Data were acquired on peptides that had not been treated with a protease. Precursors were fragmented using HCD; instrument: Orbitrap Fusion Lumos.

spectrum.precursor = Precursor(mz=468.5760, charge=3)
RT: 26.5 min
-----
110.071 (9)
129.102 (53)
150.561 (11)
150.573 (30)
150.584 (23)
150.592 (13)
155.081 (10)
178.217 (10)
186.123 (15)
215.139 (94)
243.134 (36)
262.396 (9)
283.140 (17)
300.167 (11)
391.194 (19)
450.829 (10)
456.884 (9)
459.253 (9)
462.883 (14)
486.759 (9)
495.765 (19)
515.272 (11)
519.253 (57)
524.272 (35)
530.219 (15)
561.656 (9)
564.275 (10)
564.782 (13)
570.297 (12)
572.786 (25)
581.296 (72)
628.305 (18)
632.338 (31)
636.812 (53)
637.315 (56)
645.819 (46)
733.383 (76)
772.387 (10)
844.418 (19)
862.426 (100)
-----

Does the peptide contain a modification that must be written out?
No modification to report.

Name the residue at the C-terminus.
D (aspartate).

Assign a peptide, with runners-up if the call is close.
{"LENGKETLQRTD": "near certain, 99%"}

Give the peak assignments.
ion	m/z
int(GK)	186.123
a2	215.139
b2	243.134
int(NGK)	300.167
y3	391.194
y8-H2O²⁺	486.759
y8²⁺	495.765
y9-H2O²⁺	515.272
y4	519.253
y9²⁺	524.272
y10-NH3²⁺	572.786
y10²⁺	581.296
y5	632.338
y11-H2O²⁺	636.812
y11-H2O²⁺ M+1	637.315
y11²⁺	645.819
y6	733.383
b7	772.387
y7-H2O	844.418
y7	862.426